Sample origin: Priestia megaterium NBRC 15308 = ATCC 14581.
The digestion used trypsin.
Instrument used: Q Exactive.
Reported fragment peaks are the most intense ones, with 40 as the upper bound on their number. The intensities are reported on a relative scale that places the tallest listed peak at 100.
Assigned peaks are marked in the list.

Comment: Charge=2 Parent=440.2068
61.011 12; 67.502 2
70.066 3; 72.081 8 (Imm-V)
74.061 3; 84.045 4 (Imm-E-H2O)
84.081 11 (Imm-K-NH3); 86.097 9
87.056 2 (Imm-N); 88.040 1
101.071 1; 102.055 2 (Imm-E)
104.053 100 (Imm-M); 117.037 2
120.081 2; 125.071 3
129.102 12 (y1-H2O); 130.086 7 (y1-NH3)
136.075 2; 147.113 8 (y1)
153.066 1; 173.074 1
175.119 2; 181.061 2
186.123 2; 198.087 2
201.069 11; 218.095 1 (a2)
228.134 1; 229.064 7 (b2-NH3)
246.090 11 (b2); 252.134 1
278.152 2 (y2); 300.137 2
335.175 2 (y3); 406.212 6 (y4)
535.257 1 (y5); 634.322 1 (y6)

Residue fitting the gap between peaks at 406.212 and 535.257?
The separation is 129.045, consistent with glutamate (E) at residue mass 129.043.

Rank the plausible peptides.
MNVEAGMK
Estimated probability: 99%

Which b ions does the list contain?
b2.